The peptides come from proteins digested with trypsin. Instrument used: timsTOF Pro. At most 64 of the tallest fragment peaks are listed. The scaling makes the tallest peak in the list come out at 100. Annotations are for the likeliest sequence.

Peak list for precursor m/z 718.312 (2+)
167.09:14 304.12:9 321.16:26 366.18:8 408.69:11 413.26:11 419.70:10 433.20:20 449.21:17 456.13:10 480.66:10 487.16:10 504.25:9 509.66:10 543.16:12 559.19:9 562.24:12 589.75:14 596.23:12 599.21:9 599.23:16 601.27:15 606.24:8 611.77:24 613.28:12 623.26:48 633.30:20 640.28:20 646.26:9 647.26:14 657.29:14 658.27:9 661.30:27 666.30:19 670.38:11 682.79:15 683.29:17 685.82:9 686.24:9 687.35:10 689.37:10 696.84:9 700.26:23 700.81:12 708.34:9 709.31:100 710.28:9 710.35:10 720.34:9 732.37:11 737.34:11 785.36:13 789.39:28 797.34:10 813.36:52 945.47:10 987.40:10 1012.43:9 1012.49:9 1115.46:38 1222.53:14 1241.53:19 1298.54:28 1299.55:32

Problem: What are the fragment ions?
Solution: 321.16 is y2+, 449.21 is y3+, 623.26 is y4+, 1241.53 is y9+, 1298.54 is y10+, 599.23 is b5+, 700.26 is b6+, 813.36 is b7+, 987.40 is b8+, 1115.46 is b9+, 606.24 is y4-NH3+, 167.09 is a2+, 785.36 is a7+, 709.31 is p-H2O++, 1299.55 is y10+ M+1

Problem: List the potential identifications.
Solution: HGTEC(+71.04)TLC(+71.04)QC(+71.04)K (secure)

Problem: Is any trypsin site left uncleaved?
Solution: None were missed.

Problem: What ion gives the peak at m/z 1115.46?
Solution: m/z 1115.46 represents b9+, namely the first 9 residues (HGTECTLCQ), charge 1+.